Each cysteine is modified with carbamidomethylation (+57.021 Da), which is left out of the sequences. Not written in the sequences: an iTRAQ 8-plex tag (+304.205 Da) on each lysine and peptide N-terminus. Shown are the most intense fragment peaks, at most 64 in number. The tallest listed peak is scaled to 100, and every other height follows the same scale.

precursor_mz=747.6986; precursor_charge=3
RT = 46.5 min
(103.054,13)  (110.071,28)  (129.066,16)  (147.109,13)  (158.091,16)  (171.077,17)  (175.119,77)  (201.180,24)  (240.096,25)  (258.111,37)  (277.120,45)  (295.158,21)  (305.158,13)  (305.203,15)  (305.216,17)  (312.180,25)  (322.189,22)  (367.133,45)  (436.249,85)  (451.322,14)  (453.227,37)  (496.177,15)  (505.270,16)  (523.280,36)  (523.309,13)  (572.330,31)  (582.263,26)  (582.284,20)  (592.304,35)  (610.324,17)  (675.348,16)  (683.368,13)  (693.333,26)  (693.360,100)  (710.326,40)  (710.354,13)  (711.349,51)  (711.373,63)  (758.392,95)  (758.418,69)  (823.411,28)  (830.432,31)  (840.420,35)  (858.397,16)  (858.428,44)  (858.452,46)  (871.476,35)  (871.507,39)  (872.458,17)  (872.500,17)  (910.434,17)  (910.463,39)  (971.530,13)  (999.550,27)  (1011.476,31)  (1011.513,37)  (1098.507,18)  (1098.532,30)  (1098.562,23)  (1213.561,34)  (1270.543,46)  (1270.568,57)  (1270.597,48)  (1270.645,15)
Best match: M(+15.99)ASTFIGN(+0.98)STSIQEMFR, probability 0.75 / MSSTFIGNSTSIQEMFR via the M+1 peak, probability 0.20
Another sequence also explains some of the peaks.
Peak annotations, taking the likeliest candidate:
158.091,y1-NH3
175.119,y1
305.158,y2-NH3
322.189,y2
453.227,y3
505.270,b2-H2O
523.280,b2
582.263,y4
592.304,b3-H2O
610.324,b3
683.368,a4
693.360,b4-H2O
710.326,y5
711.373,b4
823.411,y6
830.432,a5
840.420,b5-H2O
858.428,b5
910.434,y7
971.530,b6
1011.476,y8
1098.532,y9
1213.561,y10
1270.568,y11

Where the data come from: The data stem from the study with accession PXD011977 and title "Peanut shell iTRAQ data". The sample is from Arachis hypogaea. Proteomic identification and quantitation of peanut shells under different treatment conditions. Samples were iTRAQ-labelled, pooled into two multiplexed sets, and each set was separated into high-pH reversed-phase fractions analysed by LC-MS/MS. Sample details: run type: fraction series; material: shell; extract: high-pH reversed-phase peptide fraction; itraq channels: mixed treatment conditions. Enzyme: trypsin. The mass spectrometer used for acquisition was TripleTOF 5600.